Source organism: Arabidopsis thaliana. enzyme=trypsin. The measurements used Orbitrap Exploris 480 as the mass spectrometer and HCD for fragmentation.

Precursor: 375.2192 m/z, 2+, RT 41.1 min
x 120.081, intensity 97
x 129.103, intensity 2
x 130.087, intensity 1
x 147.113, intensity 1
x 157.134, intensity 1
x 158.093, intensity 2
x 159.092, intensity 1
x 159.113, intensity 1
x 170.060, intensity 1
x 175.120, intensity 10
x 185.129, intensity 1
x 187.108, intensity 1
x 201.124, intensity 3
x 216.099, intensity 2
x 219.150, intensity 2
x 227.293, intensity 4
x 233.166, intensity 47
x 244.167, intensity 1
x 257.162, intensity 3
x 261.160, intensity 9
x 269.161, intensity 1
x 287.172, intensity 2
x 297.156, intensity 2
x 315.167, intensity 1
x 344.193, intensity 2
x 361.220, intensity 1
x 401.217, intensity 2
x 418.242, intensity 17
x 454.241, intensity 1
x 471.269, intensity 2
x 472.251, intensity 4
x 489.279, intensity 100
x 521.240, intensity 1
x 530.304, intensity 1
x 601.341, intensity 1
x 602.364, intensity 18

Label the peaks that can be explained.
120.081 = imm F; 157.134 = LA-CO internal; 158.093 = y1-NH3; 159.113 = SV-CO internal; 175.120 = y1; 185.129 = LA internal; 187.108 = SV internal; 216.099 = AGS internal; 233.166 = a2; 257.162 = y2-NH3; 261.160 = b2; 315.167 = AGSV internal; 344.193 = y3-NH3; 361.220 = y3; 401.217 = y4-NH3; 418.242 = y4; 471.269 = y5-H2O; 472.251 = y5-NH3; 489.279 = y5; 602.364 = y6

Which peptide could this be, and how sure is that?
FLAGSVR [98%]

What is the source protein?
Uncharacterized mitochondrial protein AtMg01130 (AtMg01130, P92544), residues 61 to 67 (other genes whose proteins hold it: 5).

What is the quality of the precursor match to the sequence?
From the calculated m/z, 375.2189, an error of +0.9 ppm follows.